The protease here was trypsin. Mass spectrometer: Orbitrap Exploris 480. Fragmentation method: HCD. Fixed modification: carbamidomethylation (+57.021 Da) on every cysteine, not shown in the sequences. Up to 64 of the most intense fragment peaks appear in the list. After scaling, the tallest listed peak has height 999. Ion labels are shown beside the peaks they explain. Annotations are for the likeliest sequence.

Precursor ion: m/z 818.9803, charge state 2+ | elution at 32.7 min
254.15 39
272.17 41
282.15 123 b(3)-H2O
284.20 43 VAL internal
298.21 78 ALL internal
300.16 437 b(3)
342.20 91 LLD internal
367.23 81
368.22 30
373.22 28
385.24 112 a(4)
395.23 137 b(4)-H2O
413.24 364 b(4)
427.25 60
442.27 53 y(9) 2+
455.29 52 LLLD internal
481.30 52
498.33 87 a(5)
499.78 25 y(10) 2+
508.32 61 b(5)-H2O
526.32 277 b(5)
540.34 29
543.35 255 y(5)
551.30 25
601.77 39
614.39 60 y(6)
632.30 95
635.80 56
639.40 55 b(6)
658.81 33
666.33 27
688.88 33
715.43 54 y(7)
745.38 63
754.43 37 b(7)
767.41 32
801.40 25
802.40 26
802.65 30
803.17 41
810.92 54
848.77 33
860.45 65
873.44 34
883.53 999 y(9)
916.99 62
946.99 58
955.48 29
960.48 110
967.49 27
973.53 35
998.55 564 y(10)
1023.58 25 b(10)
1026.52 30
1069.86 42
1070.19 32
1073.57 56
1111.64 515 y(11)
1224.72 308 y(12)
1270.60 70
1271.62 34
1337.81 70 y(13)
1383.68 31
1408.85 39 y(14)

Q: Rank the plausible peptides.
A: EVALLLDPATAPLSVK
Chance of being right: 99%
Lower-ranked matches: n/a
Further peaks fit a co-eluting peptide: TTLREPDAAAEDLLSQLGSDTPR (3+), giving y(2) 272.17, y(3) 373.22, y(6) 632.30, y(7) 745.38, y(8) 873.44, y(9) 960.48, b(10) 1026.52, y(10) 1073.57, b(12) 1270.60, b(13) 1383.68